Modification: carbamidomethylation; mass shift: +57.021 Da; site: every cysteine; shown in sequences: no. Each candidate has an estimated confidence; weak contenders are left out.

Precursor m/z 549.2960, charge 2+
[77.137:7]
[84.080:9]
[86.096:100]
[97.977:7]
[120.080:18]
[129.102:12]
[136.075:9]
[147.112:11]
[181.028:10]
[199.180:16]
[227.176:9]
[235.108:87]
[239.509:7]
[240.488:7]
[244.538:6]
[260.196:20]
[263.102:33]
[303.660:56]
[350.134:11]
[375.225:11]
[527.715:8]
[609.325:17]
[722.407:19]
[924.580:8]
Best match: DFIISFDLK, probability 99%
Calculated mass: 1096.5805 Da
Precursor mass error: -2.7 ppm
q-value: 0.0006
Protein: D-glucuronyl C5-epimerase (GLCE, O94923)
Residues: 291-299
Species: Homo sapiens
Observed mass: 1096.577 Da
Order not shown by the fragments: D1-F2, S5-F6
Identified fragments: imm K-NH3 (84.080), imm L/I (86.096), imm F (120.080), y1-H2O (129.102), y1 (147.112), internal II-CO (199.180), internal II (227.176), a2 (235.108), y2 (260.196), b2 (263.102), internal SFD (350.134), y3 (375.225), y5 (609.325), y6 (722.407)

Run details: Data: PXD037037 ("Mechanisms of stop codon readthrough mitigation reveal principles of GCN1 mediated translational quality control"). Organisms in this study: Caenorhabditis elegans and Homo sapiens. Proteolytic enzyme: trypsin. The fragmentation method was HCD, and the measurements were made on Q Exactive HF.